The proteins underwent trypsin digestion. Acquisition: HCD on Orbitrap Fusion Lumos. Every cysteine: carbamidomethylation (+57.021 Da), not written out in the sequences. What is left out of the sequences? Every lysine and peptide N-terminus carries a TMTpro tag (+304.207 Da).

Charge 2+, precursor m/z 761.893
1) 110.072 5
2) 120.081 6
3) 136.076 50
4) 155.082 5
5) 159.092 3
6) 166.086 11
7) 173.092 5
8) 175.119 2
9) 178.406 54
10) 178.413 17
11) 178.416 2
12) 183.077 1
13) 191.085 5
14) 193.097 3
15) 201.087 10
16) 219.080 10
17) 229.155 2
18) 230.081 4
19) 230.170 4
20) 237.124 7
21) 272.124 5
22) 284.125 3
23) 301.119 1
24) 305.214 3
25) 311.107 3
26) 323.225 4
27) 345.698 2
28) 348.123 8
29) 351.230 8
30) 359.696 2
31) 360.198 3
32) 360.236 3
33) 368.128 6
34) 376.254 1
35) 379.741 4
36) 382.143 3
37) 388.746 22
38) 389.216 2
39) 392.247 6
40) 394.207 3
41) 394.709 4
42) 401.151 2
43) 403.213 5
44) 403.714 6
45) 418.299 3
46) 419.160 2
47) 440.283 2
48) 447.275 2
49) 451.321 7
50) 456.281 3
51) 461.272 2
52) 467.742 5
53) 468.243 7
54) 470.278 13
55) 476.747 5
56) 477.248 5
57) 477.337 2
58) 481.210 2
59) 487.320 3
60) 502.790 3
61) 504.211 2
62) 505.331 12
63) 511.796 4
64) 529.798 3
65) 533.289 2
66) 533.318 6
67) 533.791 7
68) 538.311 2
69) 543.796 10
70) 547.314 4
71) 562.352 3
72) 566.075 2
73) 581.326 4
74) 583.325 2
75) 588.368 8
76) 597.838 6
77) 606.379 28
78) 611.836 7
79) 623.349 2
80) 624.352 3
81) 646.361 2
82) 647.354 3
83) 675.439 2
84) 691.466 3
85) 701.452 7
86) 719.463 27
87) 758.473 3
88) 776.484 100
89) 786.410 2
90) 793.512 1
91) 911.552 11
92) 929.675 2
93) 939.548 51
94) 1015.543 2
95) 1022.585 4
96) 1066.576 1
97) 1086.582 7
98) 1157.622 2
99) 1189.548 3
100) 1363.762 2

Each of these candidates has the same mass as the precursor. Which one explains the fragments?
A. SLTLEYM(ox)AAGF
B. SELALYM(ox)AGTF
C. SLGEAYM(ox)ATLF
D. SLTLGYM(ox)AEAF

D
The b and y ion matches total 5 for A, 2 for B, 4 for C and 10 for D.

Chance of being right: 0.99
Interpreted peaks: 166.086 -> y1 | 237.124 -> y2 | 392.247 -> b1 | 505.331 -> b2 | 606.379 -> b3 | 719.463 -> b4 | 776.484 -> b5 | 939.548 -> b6 | 1086.582 -> b7 | 1157.622 -> b8 | 487.320 -> b2-H2O | 588.368 -> b3-H2O | 701.452 -> b4-H2O | 758.473 -> b5-H2O | 1022.585 -> b7-CH4SO | 477.337 -> a2 | 691.466 -> a4 | 911.552 -> a6 | 173.092 -> internal-AE-CO | 183.077 -> internal-AE-H2O | 191.085 -> internal-M(ox)A-CO | 201.087 -> internal-AE | 219.080 -> internal-M(ox)A | 272.124 -> internal-AEA | 311.107 -> internal-YM(ox) | 348.123 -> internal-M(ox)AE | 368.128 -> internal-GYM(ox) | 382.143 -> internal-YM(ox)A | 419.160 -> internal-M(ox)AEA | 481.210 -> internal-LGYM(ox) | 120.081 -> immonium F | 136.076 -> immonium Y | 305.214 -> whole tag